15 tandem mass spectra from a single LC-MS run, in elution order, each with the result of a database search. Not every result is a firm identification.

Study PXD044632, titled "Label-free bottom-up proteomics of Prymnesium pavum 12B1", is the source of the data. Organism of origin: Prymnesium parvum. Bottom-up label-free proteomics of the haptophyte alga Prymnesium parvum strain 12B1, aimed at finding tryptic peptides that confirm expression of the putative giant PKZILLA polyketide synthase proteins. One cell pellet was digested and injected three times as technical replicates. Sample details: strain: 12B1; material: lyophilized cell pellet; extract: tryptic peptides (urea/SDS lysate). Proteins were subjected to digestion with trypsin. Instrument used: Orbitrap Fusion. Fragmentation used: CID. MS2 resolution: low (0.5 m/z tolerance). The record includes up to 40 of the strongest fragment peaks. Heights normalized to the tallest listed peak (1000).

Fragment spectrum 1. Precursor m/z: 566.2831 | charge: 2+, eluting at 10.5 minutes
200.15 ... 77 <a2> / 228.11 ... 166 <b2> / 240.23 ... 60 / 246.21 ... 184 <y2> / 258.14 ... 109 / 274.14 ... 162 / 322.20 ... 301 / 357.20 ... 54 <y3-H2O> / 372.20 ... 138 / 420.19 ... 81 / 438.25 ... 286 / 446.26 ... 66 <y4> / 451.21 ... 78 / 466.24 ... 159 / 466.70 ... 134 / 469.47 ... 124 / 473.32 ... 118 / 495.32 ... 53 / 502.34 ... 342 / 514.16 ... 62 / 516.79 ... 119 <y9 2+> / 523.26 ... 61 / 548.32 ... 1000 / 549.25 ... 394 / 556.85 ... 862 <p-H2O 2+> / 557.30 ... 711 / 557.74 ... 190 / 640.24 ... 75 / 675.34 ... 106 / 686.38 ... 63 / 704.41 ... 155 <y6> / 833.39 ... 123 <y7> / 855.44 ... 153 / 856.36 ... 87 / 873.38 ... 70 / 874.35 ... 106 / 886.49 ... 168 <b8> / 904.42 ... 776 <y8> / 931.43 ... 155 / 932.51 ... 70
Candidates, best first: {"VKAEEEAEAR": 0.99}
Mods: none
Elemental formula: C46H78N14O19
Matched intensity: 34%
Bond coverage: 6 of 9
Stretches of unproven order: A7-E8, A9-R10

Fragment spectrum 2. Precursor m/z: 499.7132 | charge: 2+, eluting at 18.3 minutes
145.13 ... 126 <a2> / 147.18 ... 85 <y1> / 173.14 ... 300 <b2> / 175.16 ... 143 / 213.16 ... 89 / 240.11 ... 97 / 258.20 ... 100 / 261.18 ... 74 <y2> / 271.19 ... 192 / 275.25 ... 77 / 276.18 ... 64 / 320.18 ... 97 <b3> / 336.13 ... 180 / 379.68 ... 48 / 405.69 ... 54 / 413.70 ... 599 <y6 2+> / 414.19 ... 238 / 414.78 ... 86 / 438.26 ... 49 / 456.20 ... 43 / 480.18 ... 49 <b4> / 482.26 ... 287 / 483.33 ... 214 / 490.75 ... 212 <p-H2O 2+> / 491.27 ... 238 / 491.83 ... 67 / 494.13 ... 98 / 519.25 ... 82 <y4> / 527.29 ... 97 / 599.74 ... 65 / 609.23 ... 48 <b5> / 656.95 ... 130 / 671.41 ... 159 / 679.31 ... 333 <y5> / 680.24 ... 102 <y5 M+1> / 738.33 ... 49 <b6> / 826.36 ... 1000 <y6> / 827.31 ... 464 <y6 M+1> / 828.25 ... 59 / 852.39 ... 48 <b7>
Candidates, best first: {"TAFC(+57.02)EENK": 0.99}
Mods: carbamidomethylation on C4
Elemental formula: C41H63N11O16S
Matched intensity: 56%
Bond coverage: 6 of 7
Stretches of unproven order: T1-A2

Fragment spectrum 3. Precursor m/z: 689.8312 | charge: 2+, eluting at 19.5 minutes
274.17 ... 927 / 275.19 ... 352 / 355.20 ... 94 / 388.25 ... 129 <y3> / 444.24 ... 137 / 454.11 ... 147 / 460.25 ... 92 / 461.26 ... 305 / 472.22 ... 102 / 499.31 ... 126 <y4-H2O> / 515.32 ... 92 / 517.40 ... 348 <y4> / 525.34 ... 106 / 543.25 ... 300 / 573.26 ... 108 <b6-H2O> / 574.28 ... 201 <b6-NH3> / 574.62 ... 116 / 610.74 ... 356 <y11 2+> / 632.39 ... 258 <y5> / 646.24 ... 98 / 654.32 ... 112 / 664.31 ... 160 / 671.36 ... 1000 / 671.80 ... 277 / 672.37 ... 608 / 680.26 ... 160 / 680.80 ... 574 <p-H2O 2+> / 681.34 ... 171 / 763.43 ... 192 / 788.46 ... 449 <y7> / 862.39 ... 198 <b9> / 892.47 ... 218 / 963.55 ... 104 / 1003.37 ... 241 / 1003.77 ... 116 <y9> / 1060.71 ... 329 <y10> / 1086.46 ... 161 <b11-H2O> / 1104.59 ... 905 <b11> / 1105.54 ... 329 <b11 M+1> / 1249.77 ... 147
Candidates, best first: {"TGC(+57.02)GSQGVDEIKK": 0.99}
Mods: carbamidomethylation on C3
Elemental formula: C55H95N17O22S
Matched intensity: 42%
Bond coverage: 8 of 12
Stretches of unproven order: T1-G2, S5-Q6, G7-V8

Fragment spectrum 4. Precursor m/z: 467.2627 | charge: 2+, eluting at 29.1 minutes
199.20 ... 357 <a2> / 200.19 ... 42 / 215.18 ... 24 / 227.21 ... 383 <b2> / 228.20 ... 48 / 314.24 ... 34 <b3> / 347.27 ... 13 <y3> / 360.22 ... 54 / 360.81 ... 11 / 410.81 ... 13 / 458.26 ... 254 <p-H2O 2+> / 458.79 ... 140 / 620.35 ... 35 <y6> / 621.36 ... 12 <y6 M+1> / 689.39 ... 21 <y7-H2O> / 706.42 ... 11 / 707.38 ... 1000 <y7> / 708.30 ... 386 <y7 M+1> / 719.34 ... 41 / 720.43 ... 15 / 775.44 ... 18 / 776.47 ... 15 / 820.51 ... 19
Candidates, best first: {"IISGTDVTK": 0.99}
Mods: none
Elemental formula: C40H72N10O15
Matched intensity: 85%
Bond coverage: 3 of 8
Stretches of unproven order: G4-D6, V7-K9

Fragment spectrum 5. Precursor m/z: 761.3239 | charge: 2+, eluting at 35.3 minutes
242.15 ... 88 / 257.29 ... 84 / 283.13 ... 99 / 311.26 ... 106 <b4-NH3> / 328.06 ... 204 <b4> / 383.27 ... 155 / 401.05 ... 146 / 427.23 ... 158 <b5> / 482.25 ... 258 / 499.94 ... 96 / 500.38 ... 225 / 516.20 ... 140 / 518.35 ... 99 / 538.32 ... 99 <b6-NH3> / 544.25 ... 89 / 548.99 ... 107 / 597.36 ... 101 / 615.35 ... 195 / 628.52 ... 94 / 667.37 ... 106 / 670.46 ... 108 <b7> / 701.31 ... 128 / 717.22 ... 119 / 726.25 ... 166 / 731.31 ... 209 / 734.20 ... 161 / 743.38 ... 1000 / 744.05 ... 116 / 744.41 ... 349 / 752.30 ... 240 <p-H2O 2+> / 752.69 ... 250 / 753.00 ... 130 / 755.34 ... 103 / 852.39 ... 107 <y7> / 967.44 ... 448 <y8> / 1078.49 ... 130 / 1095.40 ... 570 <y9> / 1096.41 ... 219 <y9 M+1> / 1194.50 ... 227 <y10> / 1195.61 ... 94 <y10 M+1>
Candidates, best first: {"ANAAVQDDC(+57.02)DDLSK": 0.90}
Mods: carbamidomethylation on C9
Elemental formula: C59H96N18O27S
Matched intensity: 34%
Bond coverage: 4 of 13
Stretches of unproven order: A1-A4, D8-K14

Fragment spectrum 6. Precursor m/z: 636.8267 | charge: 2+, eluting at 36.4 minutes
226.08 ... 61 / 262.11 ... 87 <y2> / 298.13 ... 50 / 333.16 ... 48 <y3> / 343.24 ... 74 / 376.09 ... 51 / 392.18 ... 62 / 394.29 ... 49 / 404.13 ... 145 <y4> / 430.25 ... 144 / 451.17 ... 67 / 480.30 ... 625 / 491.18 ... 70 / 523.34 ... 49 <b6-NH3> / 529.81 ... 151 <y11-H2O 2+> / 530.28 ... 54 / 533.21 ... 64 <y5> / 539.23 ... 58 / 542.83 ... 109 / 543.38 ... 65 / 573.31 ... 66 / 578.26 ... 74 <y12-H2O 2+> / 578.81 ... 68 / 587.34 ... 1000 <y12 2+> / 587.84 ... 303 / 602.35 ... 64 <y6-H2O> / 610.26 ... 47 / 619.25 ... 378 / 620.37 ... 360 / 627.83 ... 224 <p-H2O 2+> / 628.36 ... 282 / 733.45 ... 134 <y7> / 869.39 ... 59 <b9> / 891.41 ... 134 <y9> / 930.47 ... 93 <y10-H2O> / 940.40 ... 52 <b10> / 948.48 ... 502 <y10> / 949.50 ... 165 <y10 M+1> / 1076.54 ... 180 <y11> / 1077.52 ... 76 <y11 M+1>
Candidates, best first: {"VPQGGTLSEAASR": 0.99}
Mods: none
Elemental formula: C52H89N17O20
Matched intensity: 52%
Bond coverage: 9 of 12
Stretches of unproven order: G5-T6, L7-S8, S12-R13

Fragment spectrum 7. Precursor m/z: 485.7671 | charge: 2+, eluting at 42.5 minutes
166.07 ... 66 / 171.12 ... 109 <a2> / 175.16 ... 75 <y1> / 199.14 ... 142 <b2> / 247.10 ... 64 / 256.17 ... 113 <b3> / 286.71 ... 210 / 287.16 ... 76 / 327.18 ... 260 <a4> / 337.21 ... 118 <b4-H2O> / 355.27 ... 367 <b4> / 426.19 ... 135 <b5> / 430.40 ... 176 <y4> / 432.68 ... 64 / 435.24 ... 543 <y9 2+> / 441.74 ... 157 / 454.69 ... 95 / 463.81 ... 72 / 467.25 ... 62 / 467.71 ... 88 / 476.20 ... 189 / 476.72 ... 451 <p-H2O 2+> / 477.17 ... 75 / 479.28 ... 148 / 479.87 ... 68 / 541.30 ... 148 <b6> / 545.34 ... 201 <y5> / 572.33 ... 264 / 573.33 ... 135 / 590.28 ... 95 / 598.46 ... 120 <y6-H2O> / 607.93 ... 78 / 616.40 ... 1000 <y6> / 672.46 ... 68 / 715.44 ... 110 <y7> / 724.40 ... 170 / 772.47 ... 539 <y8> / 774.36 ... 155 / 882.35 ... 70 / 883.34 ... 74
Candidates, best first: {"TPGVADAALR": 0.99}
Mods: none
Elemental formula: C41H71N13O14
Matched intensity: 64%
Bond coverage: 7 of 9
Stretches of unproven order: A7-L9

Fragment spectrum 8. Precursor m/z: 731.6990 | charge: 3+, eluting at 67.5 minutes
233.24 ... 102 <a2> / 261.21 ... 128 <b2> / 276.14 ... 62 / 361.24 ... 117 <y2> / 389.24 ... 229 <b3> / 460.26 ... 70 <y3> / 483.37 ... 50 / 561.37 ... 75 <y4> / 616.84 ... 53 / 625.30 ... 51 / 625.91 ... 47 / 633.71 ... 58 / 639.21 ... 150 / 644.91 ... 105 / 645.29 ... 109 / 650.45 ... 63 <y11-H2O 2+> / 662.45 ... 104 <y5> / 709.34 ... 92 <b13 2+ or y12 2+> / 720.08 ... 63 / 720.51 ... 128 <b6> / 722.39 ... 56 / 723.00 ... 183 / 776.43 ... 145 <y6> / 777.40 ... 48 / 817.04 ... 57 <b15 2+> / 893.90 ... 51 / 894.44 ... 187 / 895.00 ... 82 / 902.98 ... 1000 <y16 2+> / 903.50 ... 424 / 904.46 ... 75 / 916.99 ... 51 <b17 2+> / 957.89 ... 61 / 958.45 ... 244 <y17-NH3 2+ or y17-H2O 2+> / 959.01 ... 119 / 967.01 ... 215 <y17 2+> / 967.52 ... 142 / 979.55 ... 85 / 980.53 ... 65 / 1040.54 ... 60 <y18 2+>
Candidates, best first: {"IFQPPHGVQNGNQNTTVWR": 0.99}
Mods: none
Elemental formula: C97H145N31O28
Matched intensity: 55%
Bond coverage: 9 of 18
Stretches of unproven order: P4-H6, G7-Q13, W18-R19

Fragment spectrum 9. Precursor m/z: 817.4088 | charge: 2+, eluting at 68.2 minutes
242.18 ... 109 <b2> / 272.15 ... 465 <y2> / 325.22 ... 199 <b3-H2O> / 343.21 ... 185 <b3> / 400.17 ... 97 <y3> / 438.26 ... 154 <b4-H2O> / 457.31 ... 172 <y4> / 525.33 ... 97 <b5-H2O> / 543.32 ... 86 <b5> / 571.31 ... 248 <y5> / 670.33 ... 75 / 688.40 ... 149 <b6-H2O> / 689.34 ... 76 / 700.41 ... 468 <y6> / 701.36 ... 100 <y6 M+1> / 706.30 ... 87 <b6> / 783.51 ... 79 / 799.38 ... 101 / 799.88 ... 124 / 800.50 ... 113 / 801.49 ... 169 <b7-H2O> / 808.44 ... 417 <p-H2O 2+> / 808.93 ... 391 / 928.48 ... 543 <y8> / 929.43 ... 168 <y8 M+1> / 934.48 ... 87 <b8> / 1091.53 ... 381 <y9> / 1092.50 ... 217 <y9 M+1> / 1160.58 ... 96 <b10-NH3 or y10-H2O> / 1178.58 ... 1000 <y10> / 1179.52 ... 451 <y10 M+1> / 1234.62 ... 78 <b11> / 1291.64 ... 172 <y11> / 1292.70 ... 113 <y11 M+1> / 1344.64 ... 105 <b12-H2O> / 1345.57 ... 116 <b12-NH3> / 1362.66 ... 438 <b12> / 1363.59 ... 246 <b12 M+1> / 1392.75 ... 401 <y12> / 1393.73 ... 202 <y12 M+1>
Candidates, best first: {"LQTISYIDENGQPR": 0.99}
Mods: none
Elemental formula: C70H112N20O25
Matched intensity: 89%
Bond coverage: 10 of 13
Stretches of unproven order: L1-Q2, I7-D8, P13-R14

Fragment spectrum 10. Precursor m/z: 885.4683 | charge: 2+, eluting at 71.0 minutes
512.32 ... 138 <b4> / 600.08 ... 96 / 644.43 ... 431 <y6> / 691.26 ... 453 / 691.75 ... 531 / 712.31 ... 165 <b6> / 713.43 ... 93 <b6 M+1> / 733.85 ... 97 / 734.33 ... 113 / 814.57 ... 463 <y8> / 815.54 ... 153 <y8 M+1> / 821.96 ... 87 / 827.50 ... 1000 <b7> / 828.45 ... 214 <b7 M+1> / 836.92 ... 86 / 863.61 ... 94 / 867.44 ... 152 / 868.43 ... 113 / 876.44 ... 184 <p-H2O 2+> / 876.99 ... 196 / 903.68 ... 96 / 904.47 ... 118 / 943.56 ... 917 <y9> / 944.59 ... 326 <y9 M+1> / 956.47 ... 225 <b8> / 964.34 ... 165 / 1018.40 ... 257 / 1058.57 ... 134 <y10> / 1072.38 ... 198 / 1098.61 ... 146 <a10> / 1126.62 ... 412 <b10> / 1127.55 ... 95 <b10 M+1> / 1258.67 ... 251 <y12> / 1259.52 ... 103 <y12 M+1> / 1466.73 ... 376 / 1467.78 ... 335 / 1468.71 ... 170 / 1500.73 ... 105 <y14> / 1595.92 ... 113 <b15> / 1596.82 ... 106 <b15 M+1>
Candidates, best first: {"IRLEAEDEGIPSTAIR": 0.99}
Mods: none
Elemental formula: C75H128N22O27
Matched intensity: 61%
Bond coverage: 7 of 15
Stretches of unproven order: I1-R2, L3-E4, A5-E6, G9-I10, P11-I15

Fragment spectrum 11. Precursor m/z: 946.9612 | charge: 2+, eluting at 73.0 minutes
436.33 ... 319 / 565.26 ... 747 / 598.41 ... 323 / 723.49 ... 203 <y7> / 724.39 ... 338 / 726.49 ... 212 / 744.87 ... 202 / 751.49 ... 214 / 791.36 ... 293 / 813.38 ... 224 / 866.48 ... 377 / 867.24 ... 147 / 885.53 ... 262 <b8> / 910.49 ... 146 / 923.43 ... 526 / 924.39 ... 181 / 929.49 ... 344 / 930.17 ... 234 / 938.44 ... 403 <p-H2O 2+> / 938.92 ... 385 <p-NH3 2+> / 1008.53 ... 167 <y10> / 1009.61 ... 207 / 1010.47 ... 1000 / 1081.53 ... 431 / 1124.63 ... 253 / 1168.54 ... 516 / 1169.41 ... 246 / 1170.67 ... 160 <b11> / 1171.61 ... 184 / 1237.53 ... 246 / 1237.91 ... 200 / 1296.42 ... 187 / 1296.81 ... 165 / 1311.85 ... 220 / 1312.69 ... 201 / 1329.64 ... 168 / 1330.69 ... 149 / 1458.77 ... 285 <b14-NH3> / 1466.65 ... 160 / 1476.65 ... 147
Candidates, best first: {"KLENGDIDVADFASSPSK": 0.60}

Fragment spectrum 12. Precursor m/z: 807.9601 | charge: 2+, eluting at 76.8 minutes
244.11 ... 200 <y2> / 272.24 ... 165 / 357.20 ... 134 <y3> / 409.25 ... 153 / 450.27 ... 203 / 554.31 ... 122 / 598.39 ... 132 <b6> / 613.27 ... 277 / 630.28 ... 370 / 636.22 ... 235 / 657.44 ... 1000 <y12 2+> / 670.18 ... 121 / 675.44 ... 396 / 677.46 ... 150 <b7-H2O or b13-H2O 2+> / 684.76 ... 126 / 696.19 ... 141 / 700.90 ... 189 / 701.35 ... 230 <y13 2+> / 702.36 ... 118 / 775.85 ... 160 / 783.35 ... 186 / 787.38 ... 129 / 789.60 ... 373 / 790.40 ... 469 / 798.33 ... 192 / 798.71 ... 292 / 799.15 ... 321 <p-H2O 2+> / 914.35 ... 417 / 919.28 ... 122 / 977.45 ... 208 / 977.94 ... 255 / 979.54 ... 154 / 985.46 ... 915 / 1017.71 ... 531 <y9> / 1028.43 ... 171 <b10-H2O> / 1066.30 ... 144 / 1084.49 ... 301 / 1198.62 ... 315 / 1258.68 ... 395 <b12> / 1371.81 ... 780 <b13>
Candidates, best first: {"DVSPQAPTHILVIPK": 0.90}
Mods: none
Elemental formula: C74H123N19O21
Matched intensity: 36%
Bond coverage: 5 of 14
Stretches of unproven order: D1-V2, P4-A6, P7-V12, P14-K15

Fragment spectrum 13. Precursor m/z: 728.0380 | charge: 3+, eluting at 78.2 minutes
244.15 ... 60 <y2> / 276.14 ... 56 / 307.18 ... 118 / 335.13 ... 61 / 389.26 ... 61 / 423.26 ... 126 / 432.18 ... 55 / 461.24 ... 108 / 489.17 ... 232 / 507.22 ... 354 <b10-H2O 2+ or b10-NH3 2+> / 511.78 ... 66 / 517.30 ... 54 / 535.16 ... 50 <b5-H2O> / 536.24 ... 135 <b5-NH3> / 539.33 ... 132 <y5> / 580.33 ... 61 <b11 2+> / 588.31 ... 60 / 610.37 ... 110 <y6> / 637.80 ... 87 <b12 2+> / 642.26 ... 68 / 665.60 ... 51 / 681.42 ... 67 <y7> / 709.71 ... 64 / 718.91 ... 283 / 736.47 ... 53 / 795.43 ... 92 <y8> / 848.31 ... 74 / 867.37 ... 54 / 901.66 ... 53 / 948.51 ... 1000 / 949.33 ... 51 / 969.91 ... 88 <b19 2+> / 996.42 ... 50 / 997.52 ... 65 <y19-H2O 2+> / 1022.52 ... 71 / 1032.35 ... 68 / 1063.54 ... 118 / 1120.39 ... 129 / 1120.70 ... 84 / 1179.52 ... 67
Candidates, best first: {"IGERPSEGGFEDLNAAPVVPK": 0.90}
Mods: none
Elemental formula: C96H152N26O32
Matched intensity: 28%
Bond coverage: 7 of 20
Stretches of unproven order: I1-E11, P17-V19, P20-K21

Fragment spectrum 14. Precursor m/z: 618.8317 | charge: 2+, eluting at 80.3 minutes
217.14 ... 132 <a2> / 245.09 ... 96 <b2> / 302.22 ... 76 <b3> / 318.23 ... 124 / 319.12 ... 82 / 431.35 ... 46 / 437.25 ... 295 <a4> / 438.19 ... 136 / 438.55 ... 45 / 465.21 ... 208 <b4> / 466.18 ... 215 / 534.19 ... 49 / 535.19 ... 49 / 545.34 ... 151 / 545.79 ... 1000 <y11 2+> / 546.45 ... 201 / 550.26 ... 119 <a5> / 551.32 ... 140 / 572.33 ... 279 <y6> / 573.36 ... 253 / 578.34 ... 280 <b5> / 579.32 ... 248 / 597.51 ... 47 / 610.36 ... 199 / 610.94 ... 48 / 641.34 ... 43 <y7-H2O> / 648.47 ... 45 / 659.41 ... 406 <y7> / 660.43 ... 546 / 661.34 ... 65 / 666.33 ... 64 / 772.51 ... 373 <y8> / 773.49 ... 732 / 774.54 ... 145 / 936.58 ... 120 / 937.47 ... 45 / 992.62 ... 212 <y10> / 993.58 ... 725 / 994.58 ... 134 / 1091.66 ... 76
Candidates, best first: {"FPGYLSPSAGLK": 0.99}
Mods: none
Elemental formula: C59H89N13O16
Matched intensity: 43%
Bond coverage: 6 of 11
Stretches of unproven order: P7-K12

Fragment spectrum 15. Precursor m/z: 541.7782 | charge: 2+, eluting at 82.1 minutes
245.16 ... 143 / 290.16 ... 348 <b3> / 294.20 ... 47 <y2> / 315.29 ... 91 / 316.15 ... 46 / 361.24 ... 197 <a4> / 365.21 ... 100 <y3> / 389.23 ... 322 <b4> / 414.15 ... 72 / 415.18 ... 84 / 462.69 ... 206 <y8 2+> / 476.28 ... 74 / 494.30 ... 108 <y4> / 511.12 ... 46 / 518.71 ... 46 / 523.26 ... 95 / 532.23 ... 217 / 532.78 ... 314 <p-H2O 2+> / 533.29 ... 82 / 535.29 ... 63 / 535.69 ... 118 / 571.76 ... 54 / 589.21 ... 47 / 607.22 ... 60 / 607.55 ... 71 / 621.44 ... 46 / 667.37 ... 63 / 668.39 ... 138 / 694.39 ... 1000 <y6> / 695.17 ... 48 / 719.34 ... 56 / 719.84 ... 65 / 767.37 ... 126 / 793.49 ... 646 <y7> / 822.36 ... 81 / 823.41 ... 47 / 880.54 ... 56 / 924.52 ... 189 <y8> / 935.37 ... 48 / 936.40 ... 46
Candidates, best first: {"TGMVSLEAFK": 0.99}
Mods: none
Elemental formula: C48H79N11O15S
Matched intensity: 61%
Bond coverage: 6 of 9
Stretches of unproven order: T1-G2, S5-L6, F9-K10